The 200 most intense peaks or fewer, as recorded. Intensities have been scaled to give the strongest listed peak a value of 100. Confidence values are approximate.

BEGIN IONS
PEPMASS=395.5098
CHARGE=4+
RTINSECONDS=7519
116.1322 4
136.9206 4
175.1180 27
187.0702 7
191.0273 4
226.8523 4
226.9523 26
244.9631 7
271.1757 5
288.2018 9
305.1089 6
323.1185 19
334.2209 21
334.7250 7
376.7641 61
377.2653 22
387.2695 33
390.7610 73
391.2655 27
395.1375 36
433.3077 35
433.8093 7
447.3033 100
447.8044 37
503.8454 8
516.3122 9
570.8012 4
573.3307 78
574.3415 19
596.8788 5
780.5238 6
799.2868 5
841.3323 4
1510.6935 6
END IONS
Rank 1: RRVVVGLLLGEVIR
Chance of being right: 99%
Modifications: none | Chemical formula: C71H131N23O17 | Matched intensity: 62% | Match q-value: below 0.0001
Explained peaks: y1+ at 175.12 | internal GE at 187.07 | y2-NH3+ at 271.18 | y2+ at 288.20 | b6++ at 334.22 | b6++ 13C at 334.73 | y3+ at 387.27 | b7++ at 390.76 | b7++ 13C at 391.27 | b8++ at 447.30 | b8++ 13C at 447.80 | b9++ at 503.85 | y4+ at 516.31 | y5+ at 573.33 | b11++ at 596.88 | b7+ at 780.52

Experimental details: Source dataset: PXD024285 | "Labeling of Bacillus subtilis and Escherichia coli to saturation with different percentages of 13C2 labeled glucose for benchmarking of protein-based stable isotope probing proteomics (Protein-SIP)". Species listed for the study: Escherichia coli and Bacillus subtilis subsp. subtilis 6051-HGW. The sample: strain: K12; material: cells; medium: M9 minimal medium with glucose; treatment: glucose-2-13C labeling; dose: 0% 13C2 glucose (natural abundance). Protease for the digest: trypsin. The fragmentation method was HCD, and the measurements were made on Q Exactive Plus.